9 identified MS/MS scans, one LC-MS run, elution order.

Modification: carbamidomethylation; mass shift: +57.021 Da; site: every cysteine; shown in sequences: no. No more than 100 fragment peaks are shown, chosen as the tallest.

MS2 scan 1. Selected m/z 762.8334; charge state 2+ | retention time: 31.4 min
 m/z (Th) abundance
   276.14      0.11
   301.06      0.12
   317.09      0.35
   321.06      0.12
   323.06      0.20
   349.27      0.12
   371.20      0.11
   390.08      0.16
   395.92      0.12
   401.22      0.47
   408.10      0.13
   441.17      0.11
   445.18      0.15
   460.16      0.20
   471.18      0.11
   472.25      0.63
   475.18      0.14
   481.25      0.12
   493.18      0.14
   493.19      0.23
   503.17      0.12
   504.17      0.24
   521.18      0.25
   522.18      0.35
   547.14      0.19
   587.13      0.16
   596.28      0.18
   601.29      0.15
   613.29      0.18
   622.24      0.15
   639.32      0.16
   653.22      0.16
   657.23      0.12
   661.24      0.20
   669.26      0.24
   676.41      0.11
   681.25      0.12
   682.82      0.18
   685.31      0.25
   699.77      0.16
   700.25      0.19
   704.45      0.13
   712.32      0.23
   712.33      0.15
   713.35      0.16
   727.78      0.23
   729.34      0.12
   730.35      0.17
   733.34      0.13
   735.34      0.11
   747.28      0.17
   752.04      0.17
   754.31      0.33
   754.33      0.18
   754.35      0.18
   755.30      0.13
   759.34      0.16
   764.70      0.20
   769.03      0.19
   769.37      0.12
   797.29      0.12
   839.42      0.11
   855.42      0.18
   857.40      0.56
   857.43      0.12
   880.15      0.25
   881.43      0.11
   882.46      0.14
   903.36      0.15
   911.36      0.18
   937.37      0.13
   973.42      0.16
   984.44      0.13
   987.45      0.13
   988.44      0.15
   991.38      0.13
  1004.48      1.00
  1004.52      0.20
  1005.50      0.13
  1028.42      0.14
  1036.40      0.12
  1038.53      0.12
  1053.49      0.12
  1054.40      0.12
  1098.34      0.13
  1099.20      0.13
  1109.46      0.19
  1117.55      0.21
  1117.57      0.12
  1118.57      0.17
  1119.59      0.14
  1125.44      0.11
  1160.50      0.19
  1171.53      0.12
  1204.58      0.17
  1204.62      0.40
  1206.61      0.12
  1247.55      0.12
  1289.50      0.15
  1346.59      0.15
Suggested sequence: CCSIFQQEAPER
Estimated confidence: 0.99
Annotated peaks: 1004.48 y8, 472.25 y4, 857.40 y7, 401.22 y3, 754.31 parent-17^2+, 521.18 b4, 682.82 y11^2+, 1204.58 y10, 712.33 y6-17, 601.29 y5, 408.10 b3, 987.45 y8-17, 1036.40 b8-17, 503.17 b4-18, 1117.57 y9, 839.42 y7-18

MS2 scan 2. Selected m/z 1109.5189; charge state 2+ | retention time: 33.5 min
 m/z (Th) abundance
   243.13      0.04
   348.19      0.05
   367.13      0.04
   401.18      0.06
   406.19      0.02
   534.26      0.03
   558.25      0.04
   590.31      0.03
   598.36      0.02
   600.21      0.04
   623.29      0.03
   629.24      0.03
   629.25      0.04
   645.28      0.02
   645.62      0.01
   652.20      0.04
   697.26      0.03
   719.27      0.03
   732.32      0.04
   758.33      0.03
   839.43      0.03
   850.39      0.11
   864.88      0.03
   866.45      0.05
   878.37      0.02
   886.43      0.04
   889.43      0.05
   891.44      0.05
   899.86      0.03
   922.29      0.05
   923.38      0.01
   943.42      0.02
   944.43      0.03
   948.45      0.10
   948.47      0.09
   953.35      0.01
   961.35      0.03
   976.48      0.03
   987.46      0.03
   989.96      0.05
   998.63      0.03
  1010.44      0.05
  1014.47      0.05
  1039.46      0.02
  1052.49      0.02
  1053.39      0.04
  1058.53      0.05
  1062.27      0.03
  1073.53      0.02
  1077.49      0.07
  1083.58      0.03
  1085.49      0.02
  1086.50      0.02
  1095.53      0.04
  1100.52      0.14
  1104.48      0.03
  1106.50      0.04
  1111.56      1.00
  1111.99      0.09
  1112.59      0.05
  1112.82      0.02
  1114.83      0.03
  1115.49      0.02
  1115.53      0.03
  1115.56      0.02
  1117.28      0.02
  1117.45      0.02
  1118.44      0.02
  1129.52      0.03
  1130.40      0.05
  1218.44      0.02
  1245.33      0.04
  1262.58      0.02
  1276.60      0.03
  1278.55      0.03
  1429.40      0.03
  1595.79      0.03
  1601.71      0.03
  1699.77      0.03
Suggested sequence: ELYIPSGESEVAGGASHSSGQR
Estimated confidence: 0.90
Annotated peaks: 1100.52 parent-18^2+, 850.39 y18^2+, 889.43 b8, 1014.47 y11, 243.13 b2, 1095.53 y12-18, 534.26 y5, 758.33 y16^2+, 1699.77 y18, 406.19 b3, 943.42 y10

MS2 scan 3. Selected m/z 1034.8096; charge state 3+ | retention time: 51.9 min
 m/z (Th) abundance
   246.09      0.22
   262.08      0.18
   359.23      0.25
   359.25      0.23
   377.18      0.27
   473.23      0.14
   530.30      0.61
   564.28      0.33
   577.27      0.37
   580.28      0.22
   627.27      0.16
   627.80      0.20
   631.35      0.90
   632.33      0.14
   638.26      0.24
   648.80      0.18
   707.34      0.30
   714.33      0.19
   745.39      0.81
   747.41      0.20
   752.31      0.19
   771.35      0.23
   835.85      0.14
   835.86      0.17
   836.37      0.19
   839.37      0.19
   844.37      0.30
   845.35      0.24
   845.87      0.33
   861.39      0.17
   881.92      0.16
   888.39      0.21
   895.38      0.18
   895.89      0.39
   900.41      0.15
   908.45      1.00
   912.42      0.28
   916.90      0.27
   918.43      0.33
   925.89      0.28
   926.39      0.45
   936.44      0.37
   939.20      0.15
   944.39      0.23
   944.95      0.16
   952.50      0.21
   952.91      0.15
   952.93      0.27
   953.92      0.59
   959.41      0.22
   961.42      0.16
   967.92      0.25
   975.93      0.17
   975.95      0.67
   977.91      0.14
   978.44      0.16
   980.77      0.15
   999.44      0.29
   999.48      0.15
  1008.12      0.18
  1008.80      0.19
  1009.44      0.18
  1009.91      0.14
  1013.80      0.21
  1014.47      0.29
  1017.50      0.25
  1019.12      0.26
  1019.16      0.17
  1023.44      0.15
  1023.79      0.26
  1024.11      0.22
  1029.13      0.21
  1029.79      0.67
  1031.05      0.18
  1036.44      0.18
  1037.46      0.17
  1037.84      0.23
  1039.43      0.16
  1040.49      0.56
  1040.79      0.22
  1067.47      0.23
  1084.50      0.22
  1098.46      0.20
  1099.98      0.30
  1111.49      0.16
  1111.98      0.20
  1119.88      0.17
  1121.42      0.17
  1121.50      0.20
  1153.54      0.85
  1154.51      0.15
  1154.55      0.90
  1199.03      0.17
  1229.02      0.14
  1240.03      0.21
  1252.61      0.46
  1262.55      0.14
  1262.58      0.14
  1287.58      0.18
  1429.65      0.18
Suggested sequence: ITYGQGSGTAVYNNNM[+15.9949]YVNMYNTGNIAR
Estimated confidence: 0.90
Annotated peaks: 908.45 y8, 631.35 y6, 1154.55 y10 13C, 1153.54 y10, 745.39 y7, 530.30 y5, 1252.61 y11, 895.89 y15^2+, 936.44 b10, 577.27 y10^2+, 918.43 b10-18, 707.34 b7, 952.93 y16^2+, 1017.50 b11-18, 359.25 y3, 1029.13 parent-17^3+

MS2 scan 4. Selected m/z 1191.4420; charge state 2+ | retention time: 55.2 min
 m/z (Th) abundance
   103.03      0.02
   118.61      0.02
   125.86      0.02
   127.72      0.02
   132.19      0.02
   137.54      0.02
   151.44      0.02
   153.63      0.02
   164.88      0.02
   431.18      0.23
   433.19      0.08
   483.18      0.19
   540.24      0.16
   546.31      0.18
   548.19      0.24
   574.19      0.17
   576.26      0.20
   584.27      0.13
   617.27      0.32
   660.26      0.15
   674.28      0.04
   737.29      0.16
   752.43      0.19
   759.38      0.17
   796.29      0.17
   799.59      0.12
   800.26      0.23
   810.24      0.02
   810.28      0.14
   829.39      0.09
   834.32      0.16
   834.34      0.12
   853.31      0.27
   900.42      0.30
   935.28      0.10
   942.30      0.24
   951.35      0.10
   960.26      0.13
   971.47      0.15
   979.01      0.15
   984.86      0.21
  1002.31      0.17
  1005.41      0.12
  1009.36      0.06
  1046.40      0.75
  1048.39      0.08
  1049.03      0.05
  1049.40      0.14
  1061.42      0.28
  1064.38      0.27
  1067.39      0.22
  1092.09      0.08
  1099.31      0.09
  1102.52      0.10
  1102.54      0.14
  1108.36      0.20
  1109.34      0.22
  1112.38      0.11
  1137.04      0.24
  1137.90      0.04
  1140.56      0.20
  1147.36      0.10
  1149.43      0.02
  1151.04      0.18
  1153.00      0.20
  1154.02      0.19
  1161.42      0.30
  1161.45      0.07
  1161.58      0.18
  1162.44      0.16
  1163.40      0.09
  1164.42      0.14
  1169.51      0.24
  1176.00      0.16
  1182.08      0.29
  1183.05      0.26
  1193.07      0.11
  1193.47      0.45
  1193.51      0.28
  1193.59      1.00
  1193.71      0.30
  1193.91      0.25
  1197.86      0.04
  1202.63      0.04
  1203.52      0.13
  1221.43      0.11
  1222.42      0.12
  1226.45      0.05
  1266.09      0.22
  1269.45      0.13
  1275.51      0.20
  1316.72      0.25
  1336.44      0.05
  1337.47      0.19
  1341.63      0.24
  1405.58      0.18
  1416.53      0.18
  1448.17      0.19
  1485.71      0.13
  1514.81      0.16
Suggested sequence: YSYCNECMLDPDCGFCYK
Estimated confidence: 0.90
Annotated peaks: 1046.40 y8, 617.27 y4, 1161.42 y9, 800.26 b6-17, 984.86 y15^2+, 1108.36 b8, 1405.58 y11, 574.19 b4, 834.32 y6, 1221.43 b9, 1336.44 b10

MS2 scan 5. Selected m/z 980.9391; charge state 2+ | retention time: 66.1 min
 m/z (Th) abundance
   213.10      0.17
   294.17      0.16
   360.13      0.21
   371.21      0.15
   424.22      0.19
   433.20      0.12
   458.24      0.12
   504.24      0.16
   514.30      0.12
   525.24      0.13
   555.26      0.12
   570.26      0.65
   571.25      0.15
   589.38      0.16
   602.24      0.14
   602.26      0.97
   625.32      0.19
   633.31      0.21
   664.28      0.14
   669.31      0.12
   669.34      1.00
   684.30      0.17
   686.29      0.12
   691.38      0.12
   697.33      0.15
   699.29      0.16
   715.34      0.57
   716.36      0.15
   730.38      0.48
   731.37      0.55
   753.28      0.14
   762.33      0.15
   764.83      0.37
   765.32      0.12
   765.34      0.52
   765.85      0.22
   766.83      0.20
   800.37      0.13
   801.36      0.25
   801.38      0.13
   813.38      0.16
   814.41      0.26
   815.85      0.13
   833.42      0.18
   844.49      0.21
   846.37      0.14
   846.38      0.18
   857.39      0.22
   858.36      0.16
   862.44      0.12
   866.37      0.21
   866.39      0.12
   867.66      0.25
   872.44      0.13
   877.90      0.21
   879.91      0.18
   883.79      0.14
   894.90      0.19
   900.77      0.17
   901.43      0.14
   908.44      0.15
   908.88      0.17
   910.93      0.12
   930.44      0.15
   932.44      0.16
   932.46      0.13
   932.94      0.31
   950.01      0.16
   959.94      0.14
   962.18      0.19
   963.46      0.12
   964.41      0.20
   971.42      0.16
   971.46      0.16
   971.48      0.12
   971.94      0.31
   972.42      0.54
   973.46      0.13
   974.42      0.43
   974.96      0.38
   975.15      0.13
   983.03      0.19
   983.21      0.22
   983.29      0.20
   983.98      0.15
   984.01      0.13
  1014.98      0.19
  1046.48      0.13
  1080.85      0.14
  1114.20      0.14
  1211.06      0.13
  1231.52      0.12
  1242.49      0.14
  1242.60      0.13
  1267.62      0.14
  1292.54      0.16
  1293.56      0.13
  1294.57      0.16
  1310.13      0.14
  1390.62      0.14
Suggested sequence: GDFIHVMDNSDPNWWK
Estimated confidence: 0.99
Annotated peaks: 669.34 b6, 570.26 b5, 972.42 parent-17^2+, 765.34 y12^2+ 13C, 730.38 y5, 764.83 y12^2+, 971.94 parent-18^2+, 633.31 y4, 894.90 y14^2+, 1292.54 y10, 932.44 y7, 1046.48 y8, 800.37 b7, 801.38 b7 13C, 1231.52 b11

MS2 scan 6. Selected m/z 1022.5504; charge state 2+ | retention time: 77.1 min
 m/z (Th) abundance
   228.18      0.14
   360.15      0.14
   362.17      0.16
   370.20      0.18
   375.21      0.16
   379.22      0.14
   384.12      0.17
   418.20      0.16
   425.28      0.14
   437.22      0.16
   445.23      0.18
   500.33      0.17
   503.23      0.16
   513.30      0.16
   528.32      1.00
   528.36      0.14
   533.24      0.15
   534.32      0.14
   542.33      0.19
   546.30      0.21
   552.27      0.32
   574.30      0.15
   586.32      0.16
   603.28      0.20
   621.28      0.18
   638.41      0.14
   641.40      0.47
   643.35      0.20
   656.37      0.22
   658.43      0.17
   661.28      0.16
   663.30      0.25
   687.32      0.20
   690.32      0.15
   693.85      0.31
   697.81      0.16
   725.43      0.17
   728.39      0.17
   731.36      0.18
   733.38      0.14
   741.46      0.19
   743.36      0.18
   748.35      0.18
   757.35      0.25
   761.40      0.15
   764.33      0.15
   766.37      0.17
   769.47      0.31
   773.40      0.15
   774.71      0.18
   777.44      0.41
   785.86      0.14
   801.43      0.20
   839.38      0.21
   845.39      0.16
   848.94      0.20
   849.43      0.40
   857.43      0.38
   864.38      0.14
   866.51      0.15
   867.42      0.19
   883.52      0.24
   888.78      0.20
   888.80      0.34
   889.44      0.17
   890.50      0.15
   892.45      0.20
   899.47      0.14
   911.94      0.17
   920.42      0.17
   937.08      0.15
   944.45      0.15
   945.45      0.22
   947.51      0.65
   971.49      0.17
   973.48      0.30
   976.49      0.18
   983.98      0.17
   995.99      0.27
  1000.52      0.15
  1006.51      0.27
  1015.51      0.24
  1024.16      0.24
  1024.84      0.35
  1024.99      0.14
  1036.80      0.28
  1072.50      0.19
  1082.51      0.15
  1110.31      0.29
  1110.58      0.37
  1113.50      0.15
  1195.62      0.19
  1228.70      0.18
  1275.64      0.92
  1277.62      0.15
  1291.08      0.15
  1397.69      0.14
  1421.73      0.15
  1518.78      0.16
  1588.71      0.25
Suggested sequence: IVMALLQPTAQFDAQELR
Estimated confidence: 0.90
Annotated peaks: 528.32 b5, 1275.64 y11, 641.40 b6, 769.47 b7, 693.85 y12-17^2+, 1006.51 y8, 731.36 y6, 500.33 a5, 866.51 b8

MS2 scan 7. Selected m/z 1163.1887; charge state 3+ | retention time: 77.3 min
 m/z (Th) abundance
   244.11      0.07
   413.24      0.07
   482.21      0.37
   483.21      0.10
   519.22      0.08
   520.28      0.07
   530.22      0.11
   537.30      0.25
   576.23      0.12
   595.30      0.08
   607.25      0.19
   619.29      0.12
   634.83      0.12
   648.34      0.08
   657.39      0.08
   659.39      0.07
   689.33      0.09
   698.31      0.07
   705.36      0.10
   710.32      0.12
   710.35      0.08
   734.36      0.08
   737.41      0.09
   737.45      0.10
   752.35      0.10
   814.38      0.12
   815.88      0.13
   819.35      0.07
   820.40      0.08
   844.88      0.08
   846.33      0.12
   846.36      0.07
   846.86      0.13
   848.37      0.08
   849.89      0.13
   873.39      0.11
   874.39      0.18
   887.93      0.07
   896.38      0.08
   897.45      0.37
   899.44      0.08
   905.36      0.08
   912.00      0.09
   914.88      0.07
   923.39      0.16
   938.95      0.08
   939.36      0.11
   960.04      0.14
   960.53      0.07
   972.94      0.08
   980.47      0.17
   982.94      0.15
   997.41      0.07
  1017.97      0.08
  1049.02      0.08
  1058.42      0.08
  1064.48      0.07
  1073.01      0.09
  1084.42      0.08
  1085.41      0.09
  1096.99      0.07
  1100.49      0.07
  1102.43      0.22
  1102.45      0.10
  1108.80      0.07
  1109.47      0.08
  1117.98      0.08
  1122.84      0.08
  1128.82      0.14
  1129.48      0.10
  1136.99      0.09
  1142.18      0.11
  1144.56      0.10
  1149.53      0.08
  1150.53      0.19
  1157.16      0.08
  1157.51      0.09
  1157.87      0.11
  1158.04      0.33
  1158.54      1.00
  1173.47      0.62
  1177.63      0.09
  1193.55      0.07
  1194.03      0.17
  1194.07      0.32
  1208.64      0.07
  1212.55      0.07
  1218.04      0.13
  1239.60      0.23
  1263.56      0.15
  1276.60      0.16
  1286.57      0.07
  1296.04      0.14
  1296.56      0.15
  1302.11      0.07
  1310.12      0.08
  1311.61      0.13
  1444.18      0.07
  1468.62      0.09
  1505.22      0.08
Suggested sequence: SSWVM[+15.9949]TCAYAPSGNYVACGGLDNICSIYNLK
Estimated confidence: 0.90
Annotated peaks: 1173.47 b10, 897.45 y7, 1158.04 y21^2+, 537.30 y4, 1239.60 y10, 1102.43 b9, 607.25 b5, 980.47 y17^2+, 939.36 b8, 705.36 y12^2+, 737.41 y6, 1157.51 parent-17^3+, 519.22 internal PSGNY, 1084.42 b9-18, 1149.53 y21-17^2+, 1157.16 parent-18^3+, 1109.47 b10-64, 520.28 y4-17, 1100.49 y20-18^2+, 1193.55 y22^2+, 1302.11 y24-17^2+

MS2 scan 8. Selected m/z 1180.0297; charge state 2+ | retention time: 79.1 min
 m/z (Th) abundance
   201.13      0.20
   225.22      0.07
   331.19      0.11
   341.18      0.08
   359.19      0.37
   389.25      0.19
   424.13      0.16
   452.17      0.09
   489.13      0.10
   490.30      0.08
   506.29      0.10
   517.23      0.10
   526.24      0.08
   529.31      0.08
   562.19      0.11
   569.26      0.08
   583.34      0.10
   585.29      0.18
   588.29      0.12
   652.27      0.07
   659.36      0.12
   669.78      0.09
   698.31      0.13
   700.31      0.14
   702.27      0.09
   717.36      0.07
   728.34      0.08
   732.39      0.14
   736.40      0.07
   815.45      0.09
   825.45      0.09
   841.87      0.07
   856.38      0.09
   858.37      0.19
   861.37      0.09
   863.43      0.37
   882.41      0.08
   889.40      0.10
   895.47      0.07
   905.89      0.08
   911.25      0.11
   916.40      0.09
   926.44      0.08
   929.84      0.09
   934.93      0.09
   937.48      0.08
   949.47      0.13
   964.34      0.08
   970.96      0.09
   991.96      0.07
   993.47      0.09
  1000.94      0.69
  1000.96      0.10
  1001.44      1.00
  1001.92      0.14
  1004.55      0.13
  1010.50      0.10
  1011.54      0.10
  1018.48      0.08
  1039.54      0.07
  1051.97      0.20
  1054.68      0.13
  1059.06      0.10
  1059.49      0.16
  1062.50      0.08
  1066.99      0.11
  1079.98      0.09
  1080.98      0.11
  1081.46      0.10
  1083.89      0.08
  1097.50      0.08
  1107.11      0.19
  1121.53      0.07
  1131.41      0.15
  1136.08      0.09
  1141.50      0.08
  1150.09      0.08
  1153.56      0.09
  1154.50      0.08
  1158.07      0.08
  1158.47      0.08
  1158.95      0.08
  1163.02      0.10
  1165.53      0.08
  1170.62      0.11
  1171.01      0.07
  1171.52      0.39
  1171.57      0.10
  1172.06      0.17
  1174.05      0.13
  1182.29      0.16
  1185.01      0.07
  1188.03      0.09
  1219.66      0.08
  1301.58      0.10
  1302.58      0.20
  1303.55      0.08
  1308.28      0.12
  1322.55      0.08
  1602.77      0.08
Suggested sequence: SLGTPEDGMAVCMFMQNTLTR
Estimated confidence: 0.99
Annotated peaks: 1001.44 y17^2+ 13C, 1000.94 y17^2+, 1171.52 parent-17^2+, 863.43 y7, 359.19 b4, 201.13 b2, 389.25 y3, 585.29 b6, 700.31 b7, 732.39 y6, 1301.58 y10, 1010.50 y8, 993.47 y8-17, 1079.98 y19^2+, 341.18 b4-18, 490.30 y4, 1171.01 parent-18^2+

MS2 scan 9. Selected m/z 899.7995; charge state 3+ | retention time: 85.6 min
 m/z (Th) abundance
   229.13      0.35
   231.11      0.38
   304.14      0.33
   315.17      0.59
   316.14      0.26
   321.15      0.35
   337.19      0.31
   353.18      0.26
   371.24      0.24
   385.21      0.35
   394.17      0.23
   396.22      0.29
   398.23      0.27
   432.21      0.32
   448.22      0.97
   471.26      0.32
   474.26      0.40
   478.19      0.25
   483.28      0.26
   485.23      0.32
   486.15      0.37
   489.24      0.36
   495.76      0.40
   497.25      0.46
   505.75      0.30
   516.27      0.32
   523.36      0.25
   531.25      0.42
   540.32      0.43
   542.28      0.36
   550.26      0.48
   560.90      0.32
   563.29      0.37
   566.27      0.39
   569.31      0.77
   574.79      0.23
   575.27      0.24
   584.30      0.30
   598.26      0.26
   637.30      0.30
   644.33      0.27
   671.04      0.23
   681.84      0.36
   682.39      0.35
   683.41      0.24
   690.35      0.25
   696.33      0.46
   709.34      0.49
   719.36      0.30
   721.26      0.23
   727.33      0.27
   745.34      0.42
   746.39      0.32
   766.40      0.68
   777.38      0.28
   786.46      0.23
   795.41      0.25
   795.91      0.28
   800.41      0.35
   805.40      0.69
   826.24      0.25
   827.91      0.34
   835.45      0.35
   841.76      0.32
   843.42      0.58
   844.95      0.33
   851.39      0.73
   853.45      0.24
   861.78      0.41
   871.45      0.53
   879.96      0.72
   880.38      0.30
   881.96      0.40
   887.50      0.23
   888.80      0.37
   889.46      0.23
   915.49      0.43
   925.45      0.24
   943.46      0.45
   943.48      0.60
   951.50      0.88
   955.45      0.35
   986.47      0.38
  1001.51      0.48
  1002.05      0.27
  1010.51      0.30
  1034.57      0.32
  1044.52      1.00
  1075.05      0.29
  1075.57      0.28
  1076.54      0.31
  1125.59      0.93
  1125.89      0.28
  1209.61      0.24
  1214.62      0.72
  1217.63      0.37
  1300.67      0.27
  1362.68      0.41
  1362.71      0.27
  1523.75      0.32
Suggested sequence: VGQYTFTAAAVGAVFGLTTCISAHVR
Estimated confidence: 0.90
Annotated peaks: 1044.52 y9, 448.22 b4, 1125.59 y22^2+, 569.31 y5, 851.39 b8-17, 1214.62 y11, 879.96 y17^2+, 766.40 y14^2+, 943.48 y8, 871.45 y17-17^2+, 1001.51 y20^2+, 696.33 b6, 915.49 y18^2+, 531.25 b5-18, 682.39 y6, 835.45 y16-18^2+, 1523.75 b16-17, 1010.51 b10, 1075.05 y21^2+, 925.45 y8-18

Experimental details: Source species: Homo sapiens. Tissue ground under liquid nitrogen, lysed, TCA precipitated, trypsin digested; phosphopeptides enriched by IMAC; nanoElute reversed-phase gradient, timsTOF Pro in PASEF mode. The proteins were cleaved with trypsin.